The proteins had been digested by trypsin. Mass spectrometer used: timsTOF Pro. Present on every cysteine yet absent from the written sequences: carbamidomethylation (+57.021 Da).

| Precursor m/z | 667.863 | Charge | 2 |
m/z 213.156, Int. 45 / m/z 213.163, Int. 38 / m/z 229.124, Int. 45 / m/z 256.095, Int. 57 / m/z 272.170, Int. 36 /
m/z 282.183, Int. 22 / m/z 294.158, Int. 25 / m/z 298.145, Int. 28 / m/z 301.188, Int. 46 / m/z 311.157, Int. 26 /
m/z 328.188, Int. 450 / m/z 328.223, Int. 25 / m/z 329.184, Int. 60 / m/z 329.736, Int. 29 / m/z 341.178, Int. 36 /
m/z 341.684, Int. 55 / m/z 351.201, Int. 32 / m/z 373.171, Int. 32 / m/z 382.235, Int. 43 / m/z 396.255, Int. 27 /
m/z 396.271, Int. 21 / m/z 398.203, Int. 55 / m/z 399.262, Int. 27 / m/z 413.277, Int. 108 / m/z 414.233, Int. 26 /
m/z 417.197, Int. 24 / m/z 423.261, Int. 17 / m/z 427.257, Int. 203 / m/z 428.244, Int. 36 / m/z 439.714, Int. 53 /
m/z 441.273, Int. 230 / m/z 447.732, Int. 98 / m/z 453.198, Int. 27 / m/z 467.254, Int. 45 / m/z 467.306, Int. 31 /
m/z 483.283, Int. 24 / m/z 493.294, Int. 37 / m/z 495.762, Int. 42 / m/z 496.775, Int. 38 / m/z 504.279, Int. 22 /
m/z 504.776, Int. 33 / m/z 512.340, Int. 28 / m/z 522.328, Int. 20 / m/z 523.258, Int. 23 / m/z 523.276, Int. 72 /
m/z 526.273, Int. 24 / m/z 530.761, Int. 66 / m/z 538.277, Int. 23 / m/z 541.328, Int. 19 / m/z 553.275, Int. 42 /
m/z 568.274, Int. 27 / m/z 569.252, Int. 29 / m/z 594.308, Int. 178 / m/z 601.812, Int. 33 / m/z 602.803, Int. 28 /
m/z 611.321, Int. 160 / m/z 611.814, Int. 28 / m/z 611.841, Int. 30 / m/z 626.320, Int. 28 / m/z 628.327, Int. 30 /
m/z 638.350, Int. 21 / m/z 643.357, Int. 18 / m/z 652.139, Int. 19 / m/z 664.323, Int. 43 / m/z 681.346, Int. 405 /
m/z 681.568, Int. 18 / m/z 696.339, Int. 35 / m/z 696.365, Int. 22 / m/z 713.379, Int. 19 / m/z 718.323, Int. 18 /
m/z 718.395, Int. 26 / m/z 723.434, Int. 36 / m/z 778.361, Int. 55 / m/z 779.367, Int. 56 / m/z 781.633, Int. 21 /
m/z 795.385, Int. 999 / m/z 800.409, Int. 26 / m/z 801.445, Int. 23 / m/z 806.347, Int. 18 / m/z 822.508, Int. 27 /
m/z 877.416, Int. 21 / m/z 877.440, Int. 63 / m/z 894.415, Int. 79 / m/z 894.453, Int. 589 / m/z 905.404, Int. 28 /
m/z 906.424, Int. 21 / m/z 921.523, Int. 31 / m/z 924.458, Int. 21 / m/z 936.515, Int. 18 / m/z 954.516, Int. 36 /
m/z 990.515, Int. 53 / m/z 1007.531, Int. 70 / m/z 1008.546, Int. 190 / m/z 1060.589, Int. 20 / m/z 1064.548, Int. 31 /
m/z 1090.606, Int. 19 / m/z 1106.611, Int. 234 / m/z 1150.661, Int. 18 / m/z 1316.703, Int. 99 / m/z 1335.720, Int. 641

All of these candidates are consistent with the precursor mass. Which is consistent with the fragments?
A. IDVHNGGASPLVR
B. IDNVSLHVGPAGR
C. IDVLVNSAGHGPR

It is C, IDVLVNSAGHGPR.

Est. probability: 0.99
Annotated peaks: 795.385 y8, 894.453 y9, 328.188 b3, 681.346 y7, 1106.611 y11, 441.273 b4, 427.257 DVLV internal, 594.308 y6, 611.321 y12^2, 413.277 a4, 447.732 y9^2, 523.276 y5, 1007.531 y10, 398.203 y8^2, 778.361 y8-NH3, 990.515 y10-NH3, 664.323 y7-NH3, 495.762 y10-NH3^2, 272.170 y2, 341.178 y7^2, 602.803 y12-NH3^2, 414.233 LVNS internal, 504.279 y10^2, 877.416 y9-NH3, 522.328 b5-H2O, 423.261 b4-H2O